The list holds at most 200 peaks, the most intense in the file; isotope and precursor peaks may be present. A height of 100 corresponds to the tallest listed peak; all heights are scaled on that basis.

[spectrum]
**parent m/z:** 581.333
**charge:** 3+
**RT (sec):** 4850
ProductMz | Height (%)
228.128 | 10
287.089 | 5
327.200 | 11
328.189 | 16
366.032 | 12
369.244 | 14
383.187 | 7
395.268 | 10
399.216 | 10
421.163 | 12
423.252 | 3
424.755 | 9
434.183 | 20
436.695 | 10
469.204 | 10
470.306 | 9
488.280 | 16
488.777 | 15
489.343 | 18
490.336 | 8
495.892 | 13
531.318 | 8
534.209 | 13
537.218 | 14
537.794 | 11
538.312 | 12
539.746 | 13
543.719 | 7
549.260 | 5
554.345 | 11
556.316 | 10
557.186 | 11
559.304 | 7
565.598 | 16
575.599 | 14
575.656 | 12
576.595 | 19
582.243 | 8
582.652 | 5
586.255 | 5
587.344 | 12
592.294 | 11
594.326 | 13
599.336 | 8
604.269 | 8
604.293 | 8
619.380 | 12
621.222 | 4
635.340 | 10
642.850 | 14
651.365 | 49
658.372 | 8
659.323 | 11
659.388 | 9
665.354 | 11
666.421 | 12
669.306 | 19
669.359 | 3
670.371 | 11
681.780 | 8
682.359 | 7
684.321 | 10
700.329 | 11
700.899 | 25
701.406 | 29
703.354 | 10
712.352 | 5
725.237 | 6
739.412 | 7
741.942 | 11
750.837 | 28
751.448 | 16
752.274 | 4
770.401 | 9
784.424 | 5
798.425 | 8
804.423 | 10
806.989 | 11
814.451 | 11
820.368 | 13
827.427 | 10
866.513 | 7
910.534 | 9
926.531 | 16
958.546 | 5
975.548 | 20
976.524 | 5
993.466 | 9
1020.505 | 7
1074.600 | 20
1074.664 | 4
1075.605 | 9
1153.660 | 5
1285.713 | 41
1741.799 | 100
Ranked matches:
1. ELVVQVVEEVEKLTK	firm
Formula: C78H136N18O26; Explained intensity: 23%; Bonds covered: 7 of 14; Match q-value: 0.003; Observed mass: 1740.977 Da
Matched peaks:
423.252: b4-H2O
488.280: y8^2
488.777: y8^2 isotope
489.343: y4
575.656: prec-NH3^3
587.344: y10^2
642.850: y11-NH3^2
651.365: y11^2
700.899: y12^2
701.406: y12^2 isotope
739.412: b13-NH3^2
741.942: y13-NH3^2
806.989: y14^2
975.548: y8
1074.600: y9
1075.605: y9 isotope

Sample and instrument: The sample analysed here came from Flavobacterium johnsoniae. Proteolysis: trypsin. Mass spectrometer: timsTOF Pro.